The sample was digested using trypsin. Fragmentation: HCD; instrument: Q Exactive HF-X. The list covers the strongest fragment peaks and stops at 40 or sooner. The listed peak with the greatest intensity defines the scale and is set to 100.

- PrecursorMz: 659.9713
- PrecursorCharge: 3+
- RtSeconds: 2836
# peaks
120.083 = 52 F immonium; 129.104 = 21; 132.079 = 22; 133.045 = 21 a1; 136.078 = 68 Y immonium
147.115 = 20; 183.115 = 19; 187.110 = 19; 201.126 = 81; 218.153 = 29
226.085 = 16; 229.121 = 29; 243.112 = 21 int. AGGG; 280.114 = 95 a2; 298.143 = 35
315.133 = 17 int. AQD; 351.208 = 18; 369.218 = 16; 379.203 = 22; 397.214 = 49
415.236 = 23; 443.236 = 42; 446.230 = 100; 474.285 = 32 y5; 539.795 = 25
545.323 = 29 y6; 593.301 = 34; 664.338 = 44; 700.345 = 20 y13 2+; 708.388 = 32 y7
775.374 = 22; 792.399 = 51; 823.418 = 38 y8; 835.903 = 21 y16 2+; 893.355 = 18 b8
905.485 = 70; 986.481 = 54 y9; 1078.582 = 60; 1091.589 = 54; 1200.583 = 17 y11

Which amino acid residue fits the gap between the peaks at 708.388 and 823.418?
A difference of 115.030 is observed; it matches aspartate (D), residue mass 115.027.

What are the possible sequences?
C(cam)FN(deam)GVAQDVYDYAGGGKR
Assignment confidence: probable

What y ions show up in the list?
y5, y6, y7, y8, y9, y11, y13 and y16.

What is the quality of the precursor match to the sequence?
That is an error of +11.8 ppm, since the calculated m/z is 659.9635.